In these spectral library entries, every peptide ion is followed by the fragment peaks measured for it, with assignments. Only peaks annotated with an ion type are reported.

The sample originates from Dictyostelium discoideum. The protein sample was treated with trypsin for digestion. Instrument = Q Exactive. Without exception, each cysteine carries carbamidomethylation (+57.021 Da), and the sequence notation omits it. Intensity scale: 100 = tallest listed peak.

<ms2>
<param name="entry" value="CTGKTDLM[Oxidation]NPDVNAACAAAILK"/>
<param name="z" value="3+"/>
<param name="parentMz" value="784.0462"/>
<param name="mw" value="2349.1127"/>
<m_z>817.46 1002.54 213.09 888.49 746.42 1037.44 1101.61 923.39 776.36 260.20 1313.69 262.08 586.39 444.32 510.71 515.35 374.15 234.09 426.20 1020.40 462.20 327.13 663.27 312.16 519.22 859.39 373.28 1216.62 616.25 497.23</m_z>
<rel>100 90 70 66 60 45 43 40 36 33 31 31 30 28 23 23 22 21 21 20 19 19 18 18 18 16 16 16 14 14</rel>
<assignment>"y8" "y10" "PD internal" "y9" "y7" "b9" "y11" "b8" "b7" "y2" "y13" "b2" "y6" "y4" "b9-NH3++" "y5" "AACA internal" "a2" "NPDV internal" "b9-NH3" "b8++" "NPD internal" "b6" "PDV internal" "b9++" "b8-CH4SO" "y3" "y12" "b11-H2O++" "PDVNA internal"</assignment>
</ms2>
Probability correct: 0.99